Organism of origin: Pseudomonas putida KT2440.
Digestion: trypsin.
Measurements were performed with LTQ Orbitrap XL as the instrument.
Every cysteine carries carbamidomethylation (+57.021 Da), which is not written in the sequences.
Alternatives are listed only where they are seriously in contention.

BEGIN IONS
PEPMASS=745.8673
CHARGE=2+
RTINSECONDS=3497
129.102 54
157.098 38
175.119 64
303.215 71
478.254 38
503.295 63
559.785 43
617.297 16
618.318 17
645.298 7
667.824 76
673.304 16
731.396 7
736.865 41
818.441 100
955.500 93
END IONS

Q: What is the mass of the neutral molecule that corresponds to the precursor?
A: M = (m/z − 1.00728) × 2 = 1489.720 Da.

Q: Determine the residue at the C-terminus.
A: R (arginine).

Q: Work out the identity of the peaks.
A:
175.119  y(1) +R
303.215  y(2) +K
503.295  y(4) +AE
618.318  y(5) +D
818.441  y(7) +SL
955.500  y(8) +H
478.254  y(8) 2+
559.785  y(9) 2+ +Y
617.297  y(10) 2+ +D
667.824  y(11) 2+ +T
157.098  b(2) +GV
673.304  b(6)
129.102  a(2)
645.298  a(6)
736.865  precursor-H2O 2+

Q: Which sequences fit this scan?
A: GVTDYHSLDAEKR, confident

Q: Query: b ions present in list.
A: b2 and b6.

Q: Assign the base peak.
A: mz=818.441; ion=y(7); description=the last 7 residues (SLDAEKR), charge 1+

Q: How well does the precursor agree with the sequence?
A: The calculated m/z is 745.8653, so the error is +2.6 ppm.

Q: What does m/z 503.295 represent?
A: The peak at m/z 503.295 comes from y(4), that is, the last 4 residues (AEKR), charge 1+.